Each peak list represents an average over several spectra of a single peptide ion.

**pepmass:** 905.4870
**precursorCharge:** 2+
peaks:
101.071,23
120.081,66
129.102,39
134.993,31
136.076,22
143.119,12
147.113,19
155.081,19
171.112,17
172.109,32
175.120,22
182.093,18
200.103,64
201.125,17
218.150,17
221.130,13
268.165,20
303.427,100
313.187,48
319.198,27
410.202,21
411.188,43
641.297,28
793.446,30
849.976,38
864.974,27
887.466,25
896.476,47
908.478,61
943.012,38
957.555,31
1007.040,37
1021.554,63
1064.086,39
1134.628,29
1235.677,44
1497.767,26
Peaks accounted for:
y1 +K: 147.113
y2 +A: 218.150
y3 +T: 319.198
y7: 793.446
y8 +D: 908.478
y9 +L: 1021.554
y10 +L: 1134.628
y11 +T: 1235.677
y13 +DF: 1497.767
b2 +QA: 200.103
b3 +I: 313.187
y1-H2O: 129.102
y2-NH3: 201.125
y9-CH4SO: 957.555
b2-H2O: 182.093
b4-H2O: 410.202
b4-NH3: 411.188
a1: 101.071
a2: 172.109
precursor-H2O^2: 896.476
F immonium: 120.081
Potential peptides:
1) QAIDFTLLDLM[Oxidation]TLTAK [very high]
Monoisotopic mass: 1808.9594 Da
Explained intensity: 61%
Species: Escherichia coli
Order not fixed by the main ion series: Q1-A2, D4-F5, L10-L13

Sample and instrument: The sample comes from Escherichia coli. Fragmentation | HCD.